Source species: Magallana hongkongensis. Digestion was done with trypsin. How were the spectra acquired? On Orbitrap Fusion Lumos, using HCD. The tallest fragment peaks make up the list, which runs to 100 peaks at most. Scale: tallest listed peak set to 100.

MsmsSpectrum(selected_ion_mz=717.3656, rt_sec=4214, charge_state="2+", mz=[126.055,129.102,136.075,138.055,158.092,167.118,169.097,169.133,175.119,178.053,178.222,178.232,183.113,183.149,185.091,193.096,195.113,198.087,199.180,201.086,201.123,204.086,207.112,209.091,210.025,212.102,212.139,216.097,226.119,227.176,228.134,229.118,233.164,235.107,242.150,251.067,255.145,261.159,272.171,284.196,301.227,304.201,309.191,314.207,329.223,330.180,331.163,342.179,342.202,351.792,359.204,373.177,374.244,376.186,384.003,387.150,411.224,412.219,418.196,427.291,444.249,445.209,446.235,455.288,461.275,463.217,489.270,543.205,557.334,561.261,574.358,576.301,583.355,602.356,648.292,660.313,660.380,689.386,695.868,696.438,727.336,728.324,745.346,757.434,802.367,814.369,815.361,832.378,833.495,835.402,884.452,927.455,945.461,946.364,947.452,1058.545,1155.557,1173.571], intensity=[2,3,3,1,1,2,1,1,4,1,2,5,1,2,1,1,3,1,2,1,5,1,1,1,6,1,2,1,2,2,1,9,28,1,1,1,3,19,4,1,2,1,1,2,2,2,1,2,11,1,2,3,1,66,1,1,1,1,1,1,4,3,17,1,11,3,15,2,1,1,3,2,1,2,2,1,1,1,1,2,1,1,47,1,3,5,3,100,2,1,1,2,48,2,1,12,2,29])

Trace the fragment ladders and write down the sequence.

Precursor m/z = 717.3656, charge = 2+, neutral mass = 1432.717 Da.

Stepping through the y ions from the C-terminus, beginning from water plus a proton (19.018):
y1 175.119: +156.101 = R
y2 272.171: +97.052 = P
y3 359.204: +87.033 = S
y4 446.235: +87.031 = S
y5 561.261: +115.026 = D
y6 648.292: +87.031 = S
y7 745.346: +97.054 = P
y8 832.378: +87.032 = S
y9 945.461: +113.083 = L/I
y10 1058.545: +113.084 = L/I
y11 1173.571: +115.026 = D
Intact peptide (MH+) less the final y ion: 260.15 = a gap that may be F + L/I (this step gives no order)

The b ladder begins at 1.007 (a proton) and is read from the N-terminus:
b2 261.159: +260.152 = a gap that may be F + L/I (this step gives no order)
b3 376.186: +115.027 = D
b4 489.270: +113.084 = L/I
b5 602.356: +113.086 = L/I
b6 689.386: +87.030 = S

These steps get as far as <260.152>DLLSPSDSSPR, leaving the gaps open. L stands for leucine or isoleucine, which have the same mass.

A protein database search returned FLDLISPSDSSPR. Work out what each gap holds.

- FL: calculated 260.152, observed 260.152
Total: 1432.720 Da calculated, 1432.717 Da from the precursor.

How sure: near certain
What each peak is:
  158.092 y1-17
  175.119 y1
  183.113 internal IS-18
  185.091 internal SP
  199.180 internal LI-28
  201.123 internal IS
  227.176 internal LI
  229.118 internal LD
  233.164 a2
  255.145 y2-17
  261.159 b2
  272.171 y2
  314.207 internal LIS
  342.179 y3-17
  342.202 internal LDL
  359.204 y3
  373.177 y7(2+)
  376.186 b3
  387.150 internal SPSD
  446.235 y4
  455.288 internal LDLI
  461.275 a4
  489.270 b4
  561.261 y5
  574.358 a5
  602.356 b5
  648.292 y6
  689.386 b6
  727.336 y7-18
  728.324 y7-17
  745.346 y7
  814.369 y8-18
  832.378 y8
  927.455 y9-18
  945.461 y9
  1058.545 y10
  1155.557 y11-18
  1173.571 y11